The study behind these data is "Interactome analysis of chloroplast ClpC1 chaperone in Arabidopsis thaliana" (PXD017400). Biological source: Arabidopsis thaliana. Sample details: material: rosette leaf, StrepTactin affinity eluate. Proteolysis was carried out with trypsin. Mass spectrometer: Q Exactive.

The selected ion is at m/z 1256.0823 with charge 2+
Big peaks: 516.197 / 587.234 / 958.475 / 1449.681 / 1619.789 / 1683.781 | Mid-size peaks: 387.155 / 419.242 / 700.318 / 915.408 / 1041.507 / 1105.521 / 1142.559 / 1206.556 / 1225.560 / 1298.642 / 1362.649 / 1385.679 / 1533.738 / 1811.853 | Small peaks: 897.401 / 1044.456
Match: (+27.99)-SAAEEALQSFSGVTM(+15.99)PNAEQPFR (confidence 0.85)
Elemental formula: C107H163N29O39S
Matched intensity: 92%
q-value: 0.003
Neutral mass: 2510.150 Da
Matched peaks:
387.155  b4
419.242  y3
516.197  b5
587.234  b6
700.318  b7
897.401  b9-H2O
915.408  b9
958.475  y8
1044.456  b10-H2O
1105.521  y9
1142.559  y10-CH4SO
1206.556  y10
1362.649  y12
1385.679  y13-CH4SO
1449.681  y13
1619.789  y15-CH4SO
1683.781  y15
1811.853  y16